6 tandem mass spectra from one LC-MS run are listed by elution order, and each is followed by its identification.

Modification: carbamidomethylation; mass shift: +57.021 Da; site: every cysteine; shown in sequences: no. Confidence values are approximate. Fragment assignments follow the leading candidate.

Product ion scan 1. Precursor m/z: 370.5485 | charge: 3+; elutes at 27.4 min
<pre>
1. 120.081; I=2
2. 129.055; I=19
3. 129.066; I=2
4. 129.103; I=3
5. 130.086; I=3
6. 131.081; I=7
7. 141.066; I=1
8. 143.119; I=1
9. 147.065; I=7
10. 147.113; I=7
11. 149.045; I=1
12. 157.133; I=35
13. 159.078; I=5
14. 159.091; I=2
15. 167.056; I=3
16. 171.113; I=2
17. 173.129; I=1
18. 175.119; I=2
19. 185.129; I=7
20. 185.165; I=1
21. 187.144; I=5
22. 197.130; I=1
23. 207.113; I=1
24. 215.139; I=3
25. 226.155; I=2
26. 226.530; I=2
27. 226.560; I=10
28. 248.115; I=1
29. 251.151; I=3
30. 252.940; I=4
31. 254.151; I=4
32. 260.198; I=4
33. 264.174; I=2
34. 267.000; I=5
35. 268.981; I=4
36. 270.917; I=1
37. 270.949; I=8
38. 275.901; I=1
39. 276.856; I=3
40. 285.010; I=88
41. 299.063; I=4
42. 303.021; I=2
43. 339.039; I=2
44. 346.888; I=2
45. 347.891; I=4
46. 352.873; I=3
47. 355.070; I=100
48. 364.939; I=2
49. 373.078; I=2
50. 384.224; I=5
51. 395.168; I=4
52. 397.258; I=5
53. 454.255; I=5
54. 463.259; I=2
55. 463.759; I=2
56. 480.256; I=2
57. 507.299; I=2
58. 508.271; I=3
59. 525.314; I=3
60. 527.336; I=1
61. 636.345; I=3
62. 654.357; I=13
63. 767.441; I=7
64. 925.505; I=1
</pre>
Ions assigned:
y1-H2O 129.103
y1-NH3 130.086
y1 147.113
a2 157.133
b2 185.129
y2 260.198
y6++ 384.224
internal EQH 395.168
y3 397.258
y8-H2O++ 454.255
y8++ 463.259
y8++ isotope 463.759
y4 525.314
y5-H2O 636.345
y5 654.357
y6 767.441
y8 925.505
Best candidate: ALGTLEQHLK
Estimated probability: 99%
Not ruled out: none

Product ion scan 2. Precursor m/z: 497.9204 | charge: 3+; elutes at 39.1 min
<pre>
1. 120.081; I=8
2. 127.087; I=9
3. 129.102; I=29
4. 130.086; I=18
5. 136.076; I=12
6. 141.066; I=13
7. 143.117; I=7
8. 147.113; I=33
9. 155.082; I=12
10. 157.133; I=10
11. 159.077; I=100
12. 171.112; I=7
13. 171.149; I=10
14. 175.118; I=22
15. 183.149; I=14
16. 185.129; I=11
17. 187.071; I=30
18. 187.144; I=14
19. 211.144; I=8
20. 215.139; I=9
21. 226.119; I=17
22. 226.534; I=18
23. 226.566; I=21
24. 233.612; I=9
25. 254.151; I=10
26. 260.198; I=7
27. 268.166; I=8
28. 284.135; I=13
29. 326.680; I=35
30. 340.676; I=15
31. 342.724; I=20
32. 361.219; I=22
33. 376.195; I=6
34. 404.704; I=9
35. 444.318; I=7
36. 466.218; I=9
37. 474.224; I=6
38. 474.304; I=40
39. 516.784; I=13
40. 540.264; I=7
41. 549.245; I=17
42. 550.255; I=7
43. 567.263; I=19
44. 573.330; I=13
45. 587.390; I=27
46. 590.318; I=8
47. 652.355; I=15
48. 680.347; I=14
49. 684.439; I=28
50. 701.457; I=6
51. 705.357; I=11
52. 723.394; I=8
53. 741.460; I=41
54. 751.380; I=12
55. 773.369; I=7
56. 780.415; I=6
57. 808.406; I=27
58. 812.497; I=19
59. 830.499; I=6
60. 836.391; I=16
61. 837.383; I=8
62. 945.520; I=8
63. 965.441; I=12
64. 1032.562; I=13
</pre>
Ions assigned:
y1-H2O 129.102
y1-NH3 130.086
y1 147.113
b3-H2O 226.119
y8-H2O++ 474.224
y5 590.318
y6 705.357
y7 836.391
y8 965.441
Best candidate: GSVVALEMDATDRK
Estimated probability: 90%
Not ruled out: none
Another precursor seems to contribute: HRGDTLAGPLLSVR (3+), giving y1 175.118, y3 361.219, b4 466.218, y4 474.304, b5 567.263, y5 587.390, b6 680.347, y6 684.439, y7 741.460, b7 751.380, b8 808.406, y8 812.497

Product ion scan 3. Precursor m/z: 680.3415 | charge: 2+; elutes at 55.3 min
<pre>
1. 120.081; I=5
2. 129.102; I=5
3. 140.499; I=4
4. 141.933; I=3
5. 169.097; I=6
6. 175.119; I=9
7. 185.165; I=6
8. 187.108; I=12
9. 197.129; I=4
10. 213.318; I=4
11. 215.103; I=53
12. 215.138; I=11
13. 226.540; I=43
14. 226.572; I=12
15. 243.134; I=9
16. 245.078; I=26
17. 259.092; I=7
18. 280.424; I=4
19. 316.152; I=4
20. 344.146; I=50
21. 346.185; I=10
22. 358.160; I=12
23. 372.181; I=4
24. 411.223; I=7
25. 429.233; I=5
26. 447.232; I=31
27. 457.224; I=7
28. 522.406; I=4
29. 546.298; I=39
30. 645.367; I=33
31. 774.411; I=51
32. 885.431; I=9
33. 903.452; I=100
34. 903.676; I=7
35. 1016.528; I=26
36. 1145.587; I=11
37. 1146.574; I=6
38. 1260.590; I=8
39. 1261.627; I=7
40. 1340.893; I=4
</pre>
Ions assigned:
y1 175.119
a2 187.108
b2 215.103
internal EI-CO 215.138
internal EI 243.134
internal DE 245.078
internal EE 259.092
a3 316.152
b3 344.146
y3 346.185
internal DEI 358.160
a4 429.233
y4 447.232
b4 457.224
y5 546.298
y6 645.367
y7 774.411
y8-H2O 885.431
y8 903.452
y9 1016.528
y10 1145.587
y11 1260.590
Best candidate: VDEIEEVVTGNR
Estimated probability: 99%
Not ruled out: none

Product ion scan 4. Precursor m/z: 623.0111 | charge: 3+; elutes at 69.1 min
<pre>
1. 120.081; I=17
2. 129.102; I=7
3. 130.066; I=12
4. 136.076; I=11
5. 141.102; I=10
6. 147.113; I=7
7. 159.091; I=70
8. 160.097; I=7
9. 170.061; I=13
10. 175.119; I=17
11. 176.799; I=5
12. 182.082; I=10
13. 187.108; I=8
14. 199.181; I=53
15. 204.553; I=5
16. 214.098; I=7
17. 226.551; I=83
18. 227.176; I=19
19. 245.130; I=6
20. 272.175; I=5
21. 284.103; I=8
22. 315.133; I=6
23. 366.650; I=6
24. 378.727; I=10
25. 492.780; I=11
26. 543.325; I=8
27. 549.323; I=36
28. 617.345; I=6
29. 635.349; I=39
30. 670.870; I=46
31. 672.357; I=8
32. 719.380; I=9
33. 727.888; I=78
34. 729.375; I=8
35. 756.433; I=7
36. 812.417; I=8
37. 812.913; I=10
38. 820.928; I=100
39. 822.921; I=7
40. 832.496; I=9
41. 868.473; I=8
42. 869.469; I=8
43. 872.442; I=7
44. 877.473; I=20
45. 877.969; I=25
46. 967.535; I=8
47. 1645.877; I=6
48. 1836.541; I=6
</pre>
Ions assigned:
immonium W 159.091
immonium W isotope 160.097
y1 175.119
a2 199.181
b2 227.176
y7++ 378.727
y9++ 492.780
y5 543.325
y10++ 549.323
y12++ 635.349
y13++ 670.870
y14-NH3++ 719.380
y14++ 727.888
y15-NH3++ 812.417
y15-NH3++ isotope 812.913
y15++ 820.928
y8-NH3 868.473
y8-NH3 isotope 869.469
y16++ 877.473
y16++ isotope 877.969
y9-NH3 967.535
Best candidate: ILWNAGDLVEGRPALSR
Estimated probability: 99%
Not ruled out: none

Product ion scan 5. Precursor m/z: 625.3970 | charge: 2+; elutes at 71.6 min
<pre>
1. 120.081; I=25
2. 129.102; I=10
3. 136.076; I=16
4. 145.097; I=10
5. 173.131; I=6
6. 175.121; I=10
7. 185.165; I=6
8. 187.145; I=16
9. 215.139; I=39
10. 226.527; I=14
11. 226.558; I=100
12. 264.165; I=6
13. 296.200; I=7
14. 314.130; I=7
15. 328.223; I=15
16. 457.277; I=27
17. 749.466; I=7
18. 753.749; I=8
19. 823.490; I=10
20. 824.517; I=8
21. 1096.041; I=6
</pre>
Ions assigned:
y1-H2O 129.102
a2 187.145
b2 215.139
b3 328.223
y5 457.277
y9 823.490
Best candidate: TIIVPVAVPGVGK
Estimated probability: 90%
Not ruled out: none

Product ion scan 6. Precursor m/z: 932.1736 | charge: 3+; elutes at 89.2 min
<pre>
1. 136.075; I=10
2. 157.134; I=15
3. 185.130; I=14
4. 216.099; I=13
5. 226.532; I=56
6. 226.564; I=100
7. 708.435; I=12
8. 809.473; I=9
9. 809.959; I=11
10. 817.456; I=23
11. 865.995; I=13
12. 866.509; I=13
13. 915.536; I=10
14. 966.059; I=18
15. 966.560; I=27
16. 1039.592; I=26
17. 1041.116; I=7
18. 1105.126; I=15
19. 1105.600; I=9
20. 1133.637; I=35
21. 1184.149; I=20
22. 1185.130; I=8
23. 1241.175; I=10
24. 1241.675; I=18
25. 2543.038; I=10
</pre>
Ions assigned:
a2 157.134
b2 185.130
y13++ 708.435
y15++ 809.473
y16++ 865.995
y17++ 915.536
y18++ 966.059
y18++ isotope 966.560
y19++ 1039.592
y20++ 1105.126
y21++ 1133.637
y22++ 1184.149
y23++ 1241.175
y23++ isotope 1241.675
Best candidate: ALENTGMFTVLSDIHRPVAGLLNVAR
Estimated probability: 90%
Not ruled out: none

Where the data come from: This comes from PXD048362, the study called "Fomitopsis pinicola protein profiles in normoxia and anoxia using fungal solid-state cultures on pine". Sample origin: Fomitopsis pinicola. The sample was digested using trypsin. Data were collected on Orbitrap Exploris 480.